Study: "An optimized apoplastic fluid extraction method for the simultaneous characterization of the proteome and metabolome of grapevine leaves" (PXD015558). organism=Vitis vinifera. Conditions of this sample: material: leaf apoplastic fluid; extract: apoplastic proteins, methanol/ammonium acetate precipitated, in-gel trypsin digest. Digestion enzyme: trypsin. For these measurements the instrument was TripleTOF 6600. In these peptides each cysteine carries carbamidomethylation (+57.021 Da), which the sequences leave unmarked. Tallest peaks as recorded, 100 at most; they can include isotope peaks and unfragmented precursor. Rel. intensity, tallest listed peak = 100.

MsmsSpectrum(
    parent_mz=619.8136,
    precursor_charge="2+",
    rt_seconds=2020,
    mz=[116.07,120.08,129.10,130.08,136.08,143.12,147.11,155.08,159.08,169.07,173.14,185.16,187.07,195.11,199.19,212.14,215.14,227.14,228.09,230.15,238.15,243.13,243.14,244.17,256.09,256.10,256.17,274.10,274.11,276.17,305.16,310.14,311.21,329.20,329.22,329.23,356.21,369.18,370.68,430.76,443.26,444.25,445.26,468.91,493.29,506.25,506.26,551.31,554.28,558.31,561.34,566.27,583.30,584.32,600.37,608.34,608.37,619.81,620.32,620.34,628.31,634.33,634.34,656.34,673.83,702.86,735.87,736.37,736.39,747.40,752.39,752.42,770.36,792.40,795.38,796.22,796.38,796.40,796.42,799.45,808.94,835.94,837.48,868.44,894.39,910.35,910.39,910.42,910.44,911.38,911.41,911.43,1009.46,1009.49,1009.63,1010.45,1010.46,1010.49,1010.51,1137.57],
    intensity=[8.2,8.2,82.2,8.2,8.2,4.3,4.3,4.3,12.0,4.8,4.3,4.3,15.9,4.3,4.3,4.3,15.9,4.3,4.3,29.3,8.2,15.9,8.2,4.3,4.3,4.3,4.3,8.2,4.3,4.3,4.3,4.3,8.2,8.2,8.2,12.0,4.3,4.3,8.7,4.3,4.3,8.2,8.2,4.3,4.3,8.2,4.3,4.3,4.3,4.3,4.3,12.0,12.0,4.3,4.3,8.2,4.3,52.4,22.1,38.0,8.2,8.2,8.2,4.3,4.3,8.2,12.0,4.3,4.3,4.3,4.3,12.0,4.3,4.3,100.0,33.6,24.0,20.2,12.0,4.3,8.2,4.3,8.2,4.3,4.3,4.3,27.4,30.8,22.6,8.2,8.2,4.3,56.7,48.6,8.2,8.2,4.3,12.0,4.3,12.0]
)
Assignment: TKVDPDNFFR
Match probability: 0.99
Next best: nothing close
Chemical formula: C56H83N15O17
Bond coverage: 6 of 9
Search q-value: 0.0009
Order not shown by the fragments: P5-D6, F8-R10
Peak identities: [(583.30, "y4"), (795.38, "y6"), (910.42, "y7"), (1009.46, "y8"), (1137.57, "y9"), (230.15, "b2"), (329.22, "b3"), (444.25, "b4"), (656.34, "b6"), (770.36, "b7"), (305.16, "y2-NH3"), (566.27, "y4-NH3"), (212.14, "b2-H2O"), (311.21, "b3-H2O"), (619.81, "precursor++"), (120.08, "imm(F)"), (796.38, "y6 13C"), (911.41, "y7 13C"), (1010.45, "y8 13C")]